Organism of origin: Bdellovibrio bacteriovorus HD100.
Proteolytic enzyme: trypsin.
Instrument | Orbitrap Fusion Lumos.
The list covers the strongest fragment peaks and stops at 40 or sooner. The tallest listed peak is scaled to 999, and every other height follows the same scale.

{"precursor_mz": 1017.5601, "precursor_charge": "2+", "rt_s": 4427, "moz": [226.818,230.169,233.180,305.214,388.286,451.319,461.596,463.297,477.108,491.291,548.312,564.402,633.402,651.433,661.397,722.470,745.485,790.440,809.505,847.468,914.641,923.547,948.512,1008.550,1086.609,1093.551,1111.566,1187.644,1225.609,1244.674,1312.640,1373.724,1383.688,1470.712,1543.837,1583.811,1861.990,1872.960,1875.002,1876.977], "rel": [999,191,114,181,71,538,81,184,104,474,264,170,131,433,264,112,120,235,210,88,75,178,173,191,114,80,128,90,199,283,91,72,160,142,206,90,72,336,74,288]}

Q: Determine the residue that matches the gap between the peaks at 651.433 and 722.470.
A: The step is 71.037; alanine (A) has residue mass 71.037 and matches it.

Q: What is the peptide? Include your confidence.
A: (tmtpro)-WGLEGTYNSASLK(tmtpro)
Match probability: 0.99

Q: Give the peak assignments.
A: 305.21: whole tag, 451.32: y1+, 463.30: a1+, 491.29: b1+, 548.31: b2+, 564.40: y2+, 633.40: a3+, 651.43: y3+, 661.40: b3+, 722.47: y4+, 790.44: b4+, 809.51: y5+, 847.47: b5+, 923.55: y6+, 948.51: b6+, 1008.55: parent-H2O++, 1086.61: y7+, 1093.55: b7-H2O+, 1111.57: b7+, 1187.64: y8+, 1225.61: b8+, 1244.67: y9+, 1312.64: b9+, 1373.72: y10+, 1383.69: b10+, 1470.71: b11+, 1543.84: y12+, 1583.81: b12+

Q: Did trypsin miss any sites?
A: No, none.

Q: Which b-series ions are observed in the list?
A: b1, b2, b3, b4, b5, b6, b7, b8, b9, b10, b11 and b12.

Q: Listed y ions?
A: y1, y2, y3, y4, y5, y6, y7, y8, y9, y10 and y12.

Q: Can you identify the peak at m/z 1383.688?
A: At m/z 1383.688 the ion is b10+, which denotes the first 10 residues (WGLEGTYNSA), charge 1+.